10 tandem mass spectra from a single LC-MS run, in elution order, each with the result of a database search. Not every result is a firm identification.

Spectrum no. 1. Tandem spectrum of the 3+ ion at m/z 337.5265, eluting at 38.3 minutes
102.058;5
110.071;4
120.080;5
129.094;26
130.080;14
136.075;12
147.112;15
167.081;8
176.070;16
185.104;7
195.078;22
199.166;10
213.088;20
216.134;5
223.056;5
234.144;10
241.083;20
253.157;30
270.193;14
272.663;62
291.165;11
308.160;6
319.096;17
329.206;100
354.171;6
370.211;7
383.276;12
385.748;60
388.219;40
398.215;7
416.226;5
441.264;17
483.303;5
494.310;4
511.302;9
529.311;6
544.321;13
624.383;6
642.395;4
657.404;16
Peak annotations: y1 at 147.112, a2 at 213.088, y2-H2O at 216.134, y2 at 234.144, b2 at 241.083, int LR at 270.193, y5^2 at 272.663, y3 at 291.165, y6^2 at 329.206, b3 at 354.171, y4-H2O at 370.211, int LLR at 383.276, y7^2 at 385.748, y4 at 388.219, int RPGS at 398.215, y8^2 at 441.264, int E(-18.01)LLR at 494.310, y5 at 544.321, y6 at 657.404
Peptide call: EE(-18.01)LLRPGSK
Assignment confidence: fair, 80%
Next best: E(-18.01)ELLRPGSK, speculative, 10%
Same sequence; the site is what is uncertain.
Source protein: Inhibitor_I29 domain-containing protein (HPBE_LOCUS856, A0A183F3W3)

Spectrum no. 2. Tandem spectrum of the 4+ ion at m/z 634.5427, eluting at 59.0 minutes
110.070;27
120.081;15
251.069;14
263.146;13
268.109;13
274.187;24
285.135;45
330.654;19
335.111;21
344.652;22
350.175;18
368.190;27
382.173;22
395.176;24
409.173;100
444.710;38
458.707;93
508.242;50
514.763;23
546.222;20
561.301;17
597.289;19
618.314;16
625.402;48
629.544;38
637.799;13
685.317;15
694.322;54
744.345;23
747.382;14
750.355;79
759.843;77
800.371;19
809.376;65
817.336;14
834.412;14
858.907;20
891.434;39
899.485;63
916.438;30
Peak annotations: Imm-H at 110.070, Imm-F at 120.081, y2 at 274.187, b2 at 285.135, b5^2 at 344.652, b6^2 at 409.173, b7^2 at 458.707, b8^2 at 508.242, y5 at 561.301, parent-H2O^4 at 629.544, y13-H2O^2 at 685.317, y13^2 at 694.322, y6 at 747.382, y14^2 at 759.843, y15-H2O^2 at 800.371, y15^2 at 809.376, b6 at 817.336, y7 at 834.412, y16^2 at 858.907, y8 at 891.434
Peptide call: FHHEHEVVMNSASHGSWGTEVR selected as M+2
Assignment confidence: firm, 99%
Source protein: Galectin (HPBE_LOCUS11953, A0A183FUQ2) | Order taken from the database: F1-H2, H3-H5, N10-H14, G18-E20, V21-R22

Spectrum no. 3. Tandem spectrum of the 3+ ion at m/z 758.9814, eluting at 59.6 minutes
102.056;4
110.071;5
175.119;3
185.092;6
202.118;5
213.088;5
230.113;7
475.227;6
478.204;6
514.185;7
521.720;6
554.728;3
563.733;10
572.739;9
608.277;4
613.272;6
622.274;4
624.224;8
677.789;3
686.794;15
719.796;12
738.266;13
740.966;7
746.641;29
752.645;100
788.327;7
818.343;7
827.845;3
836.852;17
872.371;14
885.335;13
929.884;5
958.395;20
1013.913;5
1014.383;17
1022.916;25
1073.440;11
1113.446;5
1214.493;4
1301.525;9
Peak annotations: Imm-E at 102.056, Imm-H at 110.071, y1 at 175.119, a2 at 202.118, b2-NH3 at 213.088, b2 at 230.113, y4 at 475.227, b9-H2O^2 at 478.204, b10-H2O^2 at 521.720, b11-NH3^2 at 572.739, b12-NH3^2 at 622.274, y5 at 624.224, b13-NH3^2 at 686.794, y12^2 at 719.796, y6 at 738.266, parent-H2O^3 at 752.645, y13^2 at 788.327, b8-H2O at 818.343, y14-H2O^2 at 827.845, y14^2 at 836.852, y15^2 at 872.371, y7 at 885.335, y16^2 at 929.884, y17^2 at 958.395, y18-H2O^2 at 1013.913, y8 at 1014.383, y18^2 at 1022.916, y19^2 at 1073.440, y9 at 1113.446, y10 at 1214.493, y11 at 1301.525
Peptide call: QTEGDAPHHSTVEFNC(+45.99)GNER selected as M+1
Assignment confidence: firm, 99%
Source protein: Sushi domain-containing protein (HPBE_LOCUS4422, A0A183FDR1) | Order taken from the database: G17-E19

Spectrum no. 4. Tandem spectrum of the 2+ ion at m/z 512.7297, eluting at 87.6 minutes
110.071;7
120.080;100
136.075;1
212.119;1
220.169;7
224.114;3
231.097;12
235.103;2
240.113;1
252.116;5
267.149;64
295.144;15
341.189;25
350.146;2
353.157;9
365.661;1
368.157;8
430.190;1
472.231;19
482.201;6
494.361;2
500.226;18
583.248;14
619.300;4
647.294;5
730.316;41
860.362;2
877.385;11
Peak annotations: Imm-H at 110.071, Imm-F at 120.080, y2 at 231.097, a2 at 267.149, b2 at 295.144, y3-H2O at 350.146, int TNH at 353.157, y6^2 at 365.661, y3 at 368.157, y7-H2O^2 at 430.190, y4 at 482.201, int FTNH at 500.226, y5 at 583.248, y6 at 730.316, y7-NH3 at 860.362, y7 at 877.385
Peptide call: FFFTNHPD
Assignment confidence: firm, 99%
Precursor mass error: -0.2 ppm | Source protein: GLOBIN domain-containing protein (HPBE_LOCUS208, A0A183F277) | Order taken from the database: P7-D8

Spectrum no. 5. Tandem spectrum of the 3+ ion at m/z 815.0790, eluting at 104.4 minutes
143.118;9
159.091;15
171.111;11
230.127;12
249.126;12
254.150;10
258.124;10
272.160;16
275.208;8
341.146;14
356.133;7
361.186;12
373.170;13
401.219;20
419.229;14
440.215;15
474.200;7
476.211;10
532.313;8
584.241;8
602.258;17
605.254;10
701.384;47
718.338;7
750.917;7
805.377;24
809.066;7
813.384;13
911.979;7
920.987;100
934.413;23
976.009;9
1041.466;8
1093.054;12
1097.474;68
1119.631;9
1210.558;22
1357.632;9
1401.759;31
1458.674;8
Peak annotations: Imm-W at 159.091, a2 at 230.127, int VPG at 254.150, b2 at 258.124, y2 at 275.208, int PAGD at 341.146, int PAGDV at 440.215, b4 at 474.200, b5 at 602.258, y13^2 at 701.384, y14^2 at 750.917, parent-NH3^3 at 809.066, y18-H2O^2 at 911.979, y18^2 at 920.987, y19-H2O^2 at 976.009, b10 at 1041.466, y21^2 at 1093.054, y10 at 1119.631, y13 at 1401.759
Peptide call: WADTQPAGDVPGQSDITSLIDKK selected as M+1
Assignment confidence: good, 90%
Source protein: Thioredoxin (HPBE_LOCUS14639, A0A183G0L0) | Order taken from the database: W1-A2, D3-T4, P6-D9, P11-Q13, S14-D21

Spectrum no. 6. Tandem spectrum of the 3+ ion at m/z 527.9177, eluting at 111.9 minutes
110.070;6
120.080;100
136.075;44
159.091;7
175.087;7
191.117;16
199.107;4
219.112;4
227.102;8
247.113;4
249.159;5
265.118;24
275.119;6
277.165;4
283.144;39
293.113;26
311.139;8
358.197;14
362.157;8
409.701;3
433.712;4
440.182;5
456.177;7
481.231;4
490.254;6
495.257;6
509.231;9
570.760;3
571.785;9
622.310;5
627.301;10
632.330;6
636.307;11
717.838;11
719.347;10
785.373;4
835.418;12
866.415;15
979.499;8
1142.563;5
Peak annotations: Imm-H at 110.070, Imm-F at 120.080, Imm-Y at 136.075, int PE-CO at 199.107, int PE at 227.102, int YE-CO at 265.118, a2 at 283.144, int YE at 293.113, b2 at 311.139, y3 at 358.197, int SHH at 362.157, y7^2 at 433.712, b3 at 440.182, int YEY at 456.177, y8^2 at 490.254, y4 at 495.257, y9^2 at 571.785, y10-H2O^2 at 627.301, y10^2 at 636.307, y11^2 at 717.838, y6 at 719.347, y7 at 866.415, y8 at 979.499, y9 at 1142.563
Peptide call: FYEYLFSHHPEL
Assignment confidence: firm, 99%
Precursor mass error: +0.8 ppm | Order taken from the database: S7-H8, P10-L12

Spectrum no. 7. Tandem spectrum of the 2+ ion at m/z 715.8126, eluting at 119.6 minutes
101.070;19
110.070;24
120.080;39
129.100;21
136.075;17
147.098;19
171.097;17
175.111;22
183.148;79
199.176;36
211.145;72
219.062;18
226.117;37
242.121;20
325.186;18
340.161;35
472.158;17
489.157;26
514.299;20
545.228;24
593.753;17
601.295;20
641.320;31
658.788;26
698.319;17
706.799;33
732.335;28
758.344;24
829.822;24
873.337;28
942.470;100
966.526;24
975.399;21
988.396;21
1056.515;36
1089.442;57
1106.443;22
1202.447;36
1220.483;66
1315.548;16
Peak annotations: Imm-Q at 101.070, a2 at 219.062, int NPL at 325.186, int PQN at 340.161, b4 at 489.157, y5 at 601.295, y11^2 at 641.320, y6 at 732.335, y8 at 942.470, y9 at 1056.515
Peptide call: C(+45.99)PQNPLMT(-18.01)DDLR
Assignment confidence: speculative, 15%
Next best: C(+45.99)PQNPLMTDD(-18.01)LR, speculative, 10%; C(+45.99)PQNPLMTDD(-18.01)IR, speculative, 10%; C(+45.99)PQNPLMTD(-18.01)DLR, speculative, 10%; other, tentative, 55%

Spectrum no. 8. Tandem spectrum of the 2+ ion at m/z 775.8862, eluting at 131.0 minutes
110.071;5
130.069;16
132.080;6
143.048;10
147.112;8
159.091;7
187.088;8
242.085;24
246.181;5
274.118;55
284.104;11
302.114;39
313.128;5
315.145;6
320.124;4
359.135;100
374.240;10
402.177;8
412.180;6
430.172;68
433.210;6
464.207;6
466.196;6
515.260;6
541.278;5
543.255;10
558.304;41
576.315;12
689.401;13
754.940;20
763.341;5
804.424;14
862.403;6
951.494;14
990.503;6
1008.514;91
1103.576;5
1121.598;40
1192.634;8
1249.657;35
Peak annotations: y1 at 147.112, Imm-W at 159.091, y2 at 246.181, a2 at 274.118, b2-H2O at 284.104, b2 at 302.114, int WGA at 315.145, int GFD at 320.124, b3 at 359.135, y3 at 374.240, a4 at 402.177, b4 at 430.172, int IGFD at 433.210, a5 at 515.260, b5 at 543.255, y4-H2O at 558.304, y4 at 576.315, y5 at 689.401, y6 at 804.424, y7 at 951.494, y8-H2O at 990.503, y8 at 1008.514, y9 at 1121.598, y10 at 1192.634, y11 at 1249.657
Peptide call: DWGAIGFDLW(+15.99)QVK
Assignment confidence: good, 90%
Precursor mass error: +0.8 ppm | Source protein: Calreticulin (crt, Q0VJ74) | Order taken from the database: D1-W2

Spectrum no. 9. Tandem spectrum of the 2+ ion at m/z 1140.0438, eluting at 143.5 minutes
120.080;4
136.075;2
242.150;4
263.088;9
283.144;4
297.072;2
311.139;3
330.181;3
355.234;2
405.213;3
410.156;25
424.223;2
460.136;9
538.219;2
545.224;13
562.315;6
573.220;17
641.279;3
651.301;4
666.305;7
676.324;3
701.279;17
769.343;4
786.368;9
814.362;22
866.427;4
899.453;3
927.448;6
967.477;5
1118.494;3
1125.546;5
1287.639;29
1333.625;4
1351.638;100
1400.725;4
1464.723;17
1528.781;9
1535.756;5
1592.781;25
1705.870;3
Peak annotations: Imm-F at 120.080, Imm-Y at 136.075, int IGA at 242.150, b2 at 263.088, int FY-CO at 283.144, int C(+45.99)F at 297.072, int FY at 311.139, int IGAL at 355.234, int YIGA at 405.213, b3 at 410.156, int FYI at 424.223, int C(+45.99)FY at 460.136, a4 at 545.224, b4 at 573.220, y13^2 at 676.324, a7 at 786.368, b7 at 814.362, y8 at 866.427, a8 at 899.453, b8 at 927.448, y9 at 967.477, y11 at 1125.546, y13-CH4SO at 1287.639, y13-H2O at 1333.625, y13 at 1351.638, y14-CH4SO at 1400.725, y14 at 1464.723, y16-CH4SO at 1528.781, y15 at 1535.756, y16 at 1592.781, y17 at 1705.870
Peptide call: LC(+45.99)FYIGALPESATSIM(+15.99)GDISK selected as M+1
Assignment confidence: firm, 99%
Source protein: Mesencephalic astrocyte-derived neurotrophic factor homolog (HPBE_LOCUS9231, A0A183FNV3) | Order taken from the database: L1-C2, P9-E10, S11-A12, S14-K21

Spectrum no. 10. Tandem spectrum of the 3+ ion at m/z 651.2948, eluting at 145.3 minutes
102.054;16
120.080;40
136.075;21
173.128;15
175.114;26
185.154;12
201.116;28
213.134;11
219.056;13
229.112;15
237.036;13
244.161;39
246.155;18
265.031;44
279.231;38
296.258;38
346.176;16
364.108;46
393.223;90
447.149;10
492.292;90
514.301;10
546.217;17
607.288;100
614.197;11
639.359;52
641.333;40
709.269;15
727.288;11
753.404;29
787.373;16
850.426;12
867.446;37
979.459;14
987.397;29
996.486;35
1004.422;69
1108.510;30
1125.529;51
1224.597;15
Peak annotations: Imm-E at 102.054, Imm-F at 120.080, Imm-Y at 136.075, a2 at 237.036, y2 at 246.155, b2 at 265.031, y3 at 393.223, y4 at 492.292, b5 at 614.197, y5 at 639.359, b6-H2O at 709.269, y6 at 753.404, y7-NH3 at 850.426, y7 at 867.446, y8-NH3 at 979.459, y8 at 996.486, y9-NH3 at 1108.510, y9 at 1125.529, y10 at 1224.597
Peptide call: C(+45.99)DVYSLVEENNFVFAR selected as M+1
Assignment confidence: firm, 99%
Source protein: Secreted protein (HPBE_LOCUS4418, A0A183FDQ7) | Order taken from the database: C1-D2, V3-S5, A15-R16

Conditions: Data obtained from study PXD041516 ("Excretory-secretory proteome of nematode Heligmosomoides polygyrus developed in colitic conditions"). Sample origin: Heligmosomoides polygyrus bakeri. Experimental condition: material: excretory-secretory products; time: L4 stage (6 days post infection). The peptides come from proteins digested with trypsin. Acquisition instrument: LTQ Orbitrap Elite.